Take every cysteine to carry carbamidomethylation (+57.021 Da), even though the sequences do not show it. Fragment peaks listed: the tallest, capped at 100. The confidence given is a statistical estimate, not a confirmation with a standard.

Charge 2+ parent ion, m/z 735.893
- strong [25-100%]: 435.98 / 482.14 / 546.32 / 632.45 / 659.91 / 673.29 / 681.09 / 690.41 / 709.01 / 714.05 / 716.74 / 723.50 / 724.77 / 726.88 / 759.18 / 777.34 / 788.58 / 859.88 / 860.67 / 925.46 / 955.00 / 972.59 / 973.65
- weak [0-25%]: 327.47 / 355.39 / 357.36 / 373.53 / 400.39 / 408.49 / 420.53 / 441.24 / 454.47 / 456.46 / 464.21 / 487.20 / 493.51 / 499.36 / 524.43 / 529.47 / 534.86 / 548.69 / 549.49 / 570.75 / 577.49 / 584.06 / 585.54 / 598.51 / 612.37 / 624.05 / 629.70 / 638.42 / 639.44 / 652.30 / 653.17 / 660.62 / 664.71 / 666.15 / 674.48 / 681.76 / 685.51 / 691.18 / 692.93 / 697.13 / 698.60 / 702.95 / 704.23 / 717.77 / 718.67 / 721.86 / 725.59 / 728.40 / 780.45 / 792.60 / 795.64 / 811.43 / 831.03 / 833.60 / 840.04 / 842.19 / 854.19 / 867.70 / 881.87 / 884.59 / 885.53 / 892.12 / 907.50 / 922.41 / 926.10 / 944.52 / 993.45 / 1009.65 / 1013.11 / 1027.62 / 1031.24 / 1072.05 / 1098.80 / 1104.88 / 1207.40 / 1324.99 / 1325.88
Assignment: unidentified

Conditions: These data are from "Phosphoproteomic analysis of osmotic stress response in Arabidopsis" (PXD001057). The sample was obtained from Arabidopsis thaliana. Sample details: strain: Columbia-0; genotype: wild type; time: 10 d growth, 5 min treatment; medium: modified Murashige and Skoog liquid medium with 1% sucrose; extract: soluble fraction, phosphopeptides enriched by TiO2; fraction: SCX fraction 6. Analysis was carried out on LTQ Orbitrap. Expect fragment mass errors of up to 0.5 m/z.